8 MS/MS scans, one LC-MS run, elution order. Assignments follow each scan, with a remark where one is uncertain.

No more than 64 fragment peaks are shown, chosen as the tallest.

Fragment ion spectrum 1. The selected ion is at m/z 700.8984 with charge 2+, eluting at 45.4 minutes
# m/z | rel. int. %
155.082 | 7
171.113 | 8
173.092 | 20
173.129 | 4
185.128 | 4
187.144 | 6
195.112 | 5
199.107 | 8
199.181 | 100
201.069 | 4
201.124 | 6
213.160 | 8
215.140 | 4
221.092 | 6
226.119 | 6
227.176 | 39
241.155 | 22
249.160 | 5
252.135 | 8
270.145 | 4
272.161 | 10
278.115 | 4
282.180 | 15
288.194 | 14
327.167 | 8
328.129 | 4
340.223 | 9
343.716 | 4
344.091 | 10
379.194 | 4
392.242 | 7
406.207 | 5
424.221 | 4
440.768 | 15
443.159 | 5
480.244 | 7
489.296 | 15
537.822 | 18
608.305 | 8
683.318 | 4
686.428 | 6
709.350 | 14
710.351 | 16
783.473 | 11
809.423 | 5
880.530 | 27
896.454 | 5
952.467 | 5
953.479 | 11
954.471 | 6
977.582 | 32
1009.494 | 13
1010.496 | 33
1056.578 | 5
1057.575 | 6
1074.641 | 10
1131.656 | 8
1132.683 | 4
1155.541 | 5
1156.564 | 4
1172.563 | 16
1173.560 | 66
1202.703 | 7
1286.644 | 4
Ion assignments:
m/z 185.128: y1
m/z 686.428: y6
m/z 783.473: y7
m/z 392.242: y7 2+
m/z 880.530: y8
m/z 440.768: y8 2+
m/z 977.582: y9
m/z 489.296: y9 2+
m/z 1074.641: y10
m/z 537.822: y10 2+
m/z 1131.656: y11
m/z 1202.703: y12
m/z 199.107: b2
m/z 270.145: b3
m/z 327.167: b4
m/z 424.221: b5
m/z 252.135: b3-H2O
m/z 406.207: b5-H2O
m/z 171.113: a2
m/z 226.119: internal PAG
Matches:
#1 TPAGPPPPPPPPLR(+10) (99%)
Theoretical neutral mass: 1399.7851 Da

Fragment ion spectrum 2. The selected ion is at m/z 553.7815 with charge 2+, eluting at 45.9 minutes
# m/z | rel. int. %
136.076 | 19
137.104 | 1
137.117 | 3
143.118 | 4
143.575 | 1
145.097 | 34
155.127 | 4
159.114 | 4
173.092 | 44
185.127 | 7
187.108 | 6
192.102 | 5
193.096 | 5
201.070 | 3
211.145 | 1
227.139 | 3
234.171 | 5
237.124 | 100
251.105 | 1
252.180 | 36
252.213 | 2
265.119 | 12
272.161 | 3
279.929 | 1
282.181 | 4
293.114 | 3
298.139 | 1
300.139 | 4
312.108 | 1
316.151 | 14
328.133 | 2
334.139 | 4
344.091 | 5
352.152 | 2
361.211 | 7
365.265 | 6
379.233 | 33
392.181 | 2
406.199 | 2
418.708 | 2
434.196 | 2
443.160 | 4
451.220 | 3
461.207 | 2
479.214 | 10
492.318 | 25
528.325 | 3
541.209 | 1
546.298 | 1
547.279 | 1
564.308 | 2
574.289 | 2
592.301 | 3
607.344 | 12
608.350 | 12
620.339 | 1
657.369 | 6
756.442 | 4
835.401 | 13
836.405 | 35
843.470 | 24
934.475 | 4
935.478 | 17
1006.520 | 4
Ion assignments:
m/z 185.127: y1
m/z 282.181: y2
m/z 379.233: y3
m/z 492.318: y4
m/z 607.344: y5
m/z 835.401: y6
m/z 934.475: y7
m/z 173.092: b2
m/z 272.161: b3
m/z 145.097: a2
m/z 443.160: internal VC[+125.0477]D
Matches:
#1 TAVC[+125.0477]DIPPR[+10.0083] (90%)

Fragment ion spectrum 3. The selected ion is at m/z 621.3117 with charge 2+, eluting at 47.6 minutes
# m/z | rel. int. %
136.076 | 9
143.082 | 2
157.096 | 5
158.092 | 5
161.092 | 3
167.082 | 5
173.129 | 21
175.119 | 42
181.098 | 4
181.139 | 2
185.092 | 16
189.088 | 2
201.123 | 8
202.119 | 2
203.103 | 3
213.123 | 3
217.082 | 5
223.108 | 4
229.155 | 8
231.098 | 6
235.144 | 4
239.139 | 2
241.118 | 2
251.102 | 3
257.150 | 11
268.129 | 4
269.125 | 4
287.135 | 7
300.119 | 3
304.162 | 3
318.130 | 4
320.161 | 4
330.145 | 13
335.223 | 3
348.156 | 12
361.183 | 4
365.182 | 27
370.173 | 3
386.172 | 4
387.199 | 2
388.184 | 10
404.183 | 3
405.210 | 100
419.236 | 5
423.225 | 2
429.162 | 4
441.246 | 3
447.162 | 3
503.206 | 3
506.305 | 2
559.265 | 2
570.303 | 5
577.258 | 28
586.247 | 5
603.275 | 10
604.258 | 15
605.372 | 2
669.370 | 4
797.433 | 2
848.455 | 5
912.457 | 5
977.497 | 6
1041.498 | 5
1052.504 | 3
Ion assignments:
m/z 181.139: y1
m/z 570.303: y4
m/z 669.370: y5
m/z 797.433: y6
m/z 912.457: y7
m/z 1041.498: y8
m/z 201.123: b2
m/z 506.305: y4-CH4SO
m/z 605.372: y5-CH4SO
m/z 848.455: y7-CH4SO
m/z 977.497: y8-CH4SO
m/z 173.129: a2
Matches:
#1 SLEDQVEM(ox)LR(+6) (85%)
Theoretical neutral mass: 1240.6065 Da

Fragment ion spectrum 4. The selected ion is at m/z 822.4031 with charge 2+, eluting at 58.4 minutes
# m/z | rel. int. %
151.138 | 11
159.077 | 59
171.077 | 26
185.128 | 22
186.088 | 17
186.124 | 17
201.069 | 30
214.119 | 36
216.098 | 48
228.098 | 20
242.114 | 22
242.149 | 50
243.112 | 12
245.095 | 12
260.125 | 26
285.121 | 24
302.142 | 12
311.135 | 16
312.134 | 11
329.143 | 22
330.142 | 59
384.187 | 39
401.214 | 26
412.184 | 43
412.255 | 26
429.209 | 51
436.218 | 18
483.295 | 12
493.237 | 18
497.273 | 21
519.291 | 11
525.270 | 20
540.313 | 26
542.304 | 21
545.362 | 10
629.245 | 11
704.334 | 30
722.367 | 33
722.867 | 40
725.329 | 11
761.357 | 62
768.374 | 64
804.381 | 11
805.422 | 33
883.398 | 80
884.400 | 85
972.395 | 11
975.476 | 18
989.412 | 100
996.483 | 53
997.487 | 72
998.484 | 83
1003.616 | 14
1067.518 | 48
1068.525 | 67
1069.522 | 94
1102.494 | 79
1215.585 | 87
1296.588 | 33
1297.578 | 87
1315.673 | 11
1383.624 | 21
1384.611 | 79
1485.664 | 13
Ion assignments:
m/z 151.138: y1
m/z 436.218: y3
m/z 493.237: y4
m/z 704.334: y6
m/z 761.357: y7
m/z 989.412: y8
m/z 1102.494: y9
m/z 1215.585: y10
m/z 216.098: b3
m/z 330.142: b4
m/z 429.209: b5
m/z 972.395: y8-NH3
m/z 312.134: b4-H2O
m/z 412.184: b5-NH3
m/z 525.270: b6-NH3
m/z 401.214: a5
Matches:
#1 SGANVLIC[+125.0477]GPNGC[+125.0477]GK[+4.0251] (90%)

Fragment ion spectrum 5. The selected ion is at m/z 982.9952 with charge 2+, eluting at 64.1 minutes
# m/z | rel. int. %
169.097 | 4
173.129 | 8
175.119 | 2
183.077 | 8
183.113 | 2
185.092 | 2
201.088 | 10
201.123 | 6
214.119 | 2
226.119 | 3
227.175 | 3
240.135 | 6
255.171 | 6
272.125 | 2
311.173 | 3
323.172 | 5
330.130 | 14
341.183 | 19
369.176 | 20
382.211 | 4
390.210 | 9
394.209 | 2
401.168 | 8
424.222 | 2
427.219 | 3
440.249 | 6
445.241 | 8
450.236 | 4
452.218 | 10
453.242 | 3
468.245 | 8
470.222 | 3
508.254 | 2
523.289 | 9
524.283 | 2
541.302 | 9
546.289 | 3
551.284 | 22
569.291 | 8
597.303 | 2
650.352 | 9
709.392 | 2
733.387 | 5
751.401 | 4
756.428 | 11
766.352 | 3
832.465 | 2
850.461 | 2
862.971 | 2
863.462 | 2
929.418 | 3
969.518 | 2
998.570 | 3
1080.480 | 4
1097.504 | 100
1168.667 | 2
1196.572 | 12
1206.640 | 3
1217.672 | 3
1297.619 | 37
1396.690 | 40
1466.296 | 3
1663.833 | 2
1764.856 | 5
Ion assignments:
m/z 175.119: y1
m/z 390.210: y3
m/z 766.352: y6
m/z 929.418: y7
m/z 1097.504: y9
m/z 1196.572: y10
m/z 1297.619: y11
m/z 1396.690: y12
m/z 1764.856: y16
m/z 201.123: b2
m/z 470.222: b5
m/z 569.291: b6
m/z 1080.480: y9-NH3
m/z 183.113: b2-H2O
m/z 452.218: b5-H2O
m/z 551.284: b6-H2O
m/z 650.352: b7-H2O
m/z 751.401: b8-H2O
m/z 850.461: b9-H2O
m/z 173.129: a2
m/z 541.302: a6
m/z 169.097: internal PA
m/z 369.176: internal VTN(-nh3)A
Matches:
#1 TVTN(-nh3)AVVTVPAYFNDSQR (70%)

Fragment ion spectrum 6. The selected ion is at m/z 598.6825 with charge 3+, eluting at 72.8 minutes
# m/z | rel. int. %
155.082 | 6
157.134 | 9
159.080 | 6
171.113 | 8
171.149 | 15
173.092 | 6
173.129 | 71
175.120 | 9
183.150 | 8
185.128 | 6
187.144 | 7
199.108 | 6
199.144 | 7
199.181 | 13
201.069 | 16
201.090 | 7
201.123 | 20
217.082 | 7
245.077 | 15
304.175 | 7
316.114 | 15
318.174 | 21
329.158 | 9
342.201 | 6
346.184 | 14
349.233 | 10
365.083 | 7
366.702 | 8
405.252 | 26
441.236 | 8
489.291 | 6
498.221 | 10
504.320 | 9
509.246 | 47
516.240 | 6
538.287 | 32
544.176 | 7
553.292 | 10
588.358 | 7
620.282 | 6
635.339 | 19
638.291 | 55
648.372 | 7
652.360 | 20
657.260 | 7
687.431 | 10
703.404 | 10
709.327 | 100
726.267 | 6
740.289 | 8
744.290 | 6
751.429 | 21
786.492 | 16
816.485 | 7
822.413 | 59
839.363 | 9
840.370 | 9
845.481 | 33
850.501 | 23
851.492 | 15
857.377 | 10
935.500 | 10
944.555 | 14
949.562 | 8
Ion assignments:
m/z 349.233: y3
m/z 175.120: y3 2+
m/z 553.292: y5
m/z 652.360: y6
m/z 751.429: y7
m/z 850.501: y8
m/z 949.562: y9
m/z 199.108: b2
m/z 441.236: b4
m/z 538.287: b5
m/z 635.339: b6
m/z 845.481: b8
m/z 944.555: b9
m/z 489.291: y5-CH4SO
m/z 588.358: y6-CH4SO
m/z 318.174: y6-NH3 2+
m/z 687.431: y7-CH4SO
m/z 171.113: a2
m/z 346.184: internal VVM(ox)
m/z 405.252: internal PPPI
m/z 504.320: internal PPPIV
Matches:
#1 TPLEPPPIVVVVM(ox)GPPK(+8) (99%)
Theoretical neutral mass: 1793.0252 Da

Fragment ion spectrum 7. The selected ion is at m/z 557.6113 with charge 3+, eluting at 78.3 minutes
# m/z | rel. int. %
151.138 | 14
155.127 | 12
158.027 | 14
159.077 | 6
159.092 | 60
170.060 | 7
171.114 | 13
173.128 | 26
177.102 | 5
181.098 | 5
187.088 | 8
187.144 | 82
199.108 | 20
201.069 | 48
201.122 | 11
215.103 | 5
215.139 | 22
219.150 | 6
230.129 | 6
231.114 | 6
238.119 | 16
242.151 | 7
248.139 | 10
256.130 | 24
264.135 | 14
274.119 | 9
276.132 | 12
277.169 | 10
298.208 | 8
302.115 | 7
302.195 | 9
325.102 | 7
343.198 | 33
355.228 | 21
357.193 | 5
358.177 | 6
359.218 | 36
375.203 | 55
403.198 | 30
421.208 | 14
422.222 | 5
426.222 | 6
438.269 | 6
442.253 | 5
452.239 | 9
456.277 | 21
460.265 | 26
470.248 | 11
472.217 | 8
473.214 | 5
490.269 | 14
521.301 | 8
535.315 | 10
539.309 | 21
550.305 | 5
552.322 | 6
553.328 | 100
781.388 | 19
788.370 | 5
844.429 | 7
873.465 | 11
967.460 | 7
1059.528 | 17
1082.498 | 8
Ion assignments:
m/z 151.138: y1
m/z 298.208: y2
m/z 355.228: y3
m/z 456.277: y4
m/z 553.328: y5
m/z 277.169: y5 2+
m/z 781.388: y6
m/z 967.460: y7
m/z 1082.498: y8
m/z 215.139: b2
m/z 343.198: b3
m/z 490.269: b4
m/z 438.269: y4-H2O
m/z 535.315: y5-H2O
m/z 187.144: a2
m/z 159.077: internal TG
m/z 171.114: internal PT-CO
m/z 181.098: internal PT-H2O
m/z 199.108: internal PT
m/z 215.103: internal VD
m/z 238.119: internal PTG-H2O
m/z 242.151: internal IQ
m/z 256.130: internal PTG
m/z 274.119: internal DW-CO
m/z 302.115: internal DW
m/z 375.203: internal QFV
m/z 403.198: internal PTGF
m/z 159.092: imm W
Matches:
#1 TIQFVDWC[+125.0477]PTGFK[+4.0251] (90%)

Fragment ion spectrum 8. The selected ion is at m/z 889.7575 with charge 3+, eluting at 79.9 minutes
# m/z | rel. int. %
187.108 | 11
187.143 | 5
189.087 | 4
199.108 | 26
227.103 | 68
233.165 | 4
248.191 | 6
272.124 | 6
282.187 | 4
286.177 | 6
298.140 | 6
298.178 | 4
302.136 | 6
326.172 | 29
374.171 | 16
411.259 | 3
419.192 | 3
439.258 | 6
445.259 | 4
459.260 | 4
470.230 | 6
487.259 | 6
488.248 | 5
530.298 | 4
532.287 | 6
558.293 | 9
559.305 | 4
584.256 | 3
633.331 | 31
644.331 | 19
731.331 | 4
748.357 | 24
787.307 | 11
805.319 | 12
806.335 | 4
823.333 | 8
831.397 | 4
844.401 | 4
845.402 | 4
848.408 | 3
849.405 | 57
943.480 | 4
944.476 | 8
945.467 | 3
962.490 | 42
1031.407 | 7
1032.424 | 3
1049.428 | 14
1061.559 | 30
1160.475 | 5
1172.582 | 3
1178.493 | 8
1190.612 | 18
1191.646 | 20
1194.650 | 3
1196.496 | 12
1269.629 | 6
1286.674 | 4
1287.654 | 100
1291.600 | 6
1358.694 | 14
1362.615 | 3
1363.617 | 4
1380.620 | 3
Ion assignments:
m/z 282.187: y2
m/z 532.287: y4
m/z 633.331: y5
m/z 748.357: y6
m/z 849.405: y7
m/z 962.490: y8
m/z 1061.559: y9
m/z 1190.612: y10
m/z 1287.654: y11
m/z 644.331: y11 2+
m/z 1358.694: y12
m/z 189.087: b2
m/z 823.333: b7
m/z 1049.428: b9
m/z 1196.496: b10
m/z 1380.620: b12
m/z 731.331: y6-NH3
m/z 831.397: y7-H2O
m/z 944.476: y8-H2O
m/z 945.467: y8-NH3
m/z 1172.582: y10-H2O
m/z 272.124: b3-H2O
m/z 419.192: b4-H2O
m/z 805.319: b7-H2O
m/z 1031.407: b9-H2O
m/z 1178.493: b10-H2O
m/z 1362.615: b12-H2O
m/z 199.108: internal TP
m/z 227.103: internal PE
m/z 298.140: internal APE
m/z 326.172: internal PEV
m/z 374.171: internal PEF
m/z 439.258: internal PEVL
m/z 487.259: internal PEFL
m/z 558.293: internal PEFLA
m/z 1363.617: b12-H2O iso1
Matches:
#1 TSTFC[+125.0477]GTPEFLAPEVLTDTSYTR[+6.0201] (90%)

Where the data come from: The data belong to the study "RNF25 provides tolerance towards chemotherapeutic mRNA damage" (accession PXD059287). The analysed material came from Homo sapiens. SILAC HAP1 lysates (RIPA, 500 mM NaCl, sonication) pooled 1:1:1, acetone precipitated, trypsin digested; diGly antibody or TiO2 enrichment, SCX fractionation, StageTips; nanoLC C18 55 cm, DDA top15 HCD on Orbitrap. Sample conditions: strain: HAP1; material: cells; dose: 5 µM; time: 4 hours; extract: diGly (ubiquitin remnant) peptide enrichment. enzyme=trypsin. Fragmentation: HCD; instrument: Q Exactive Plus.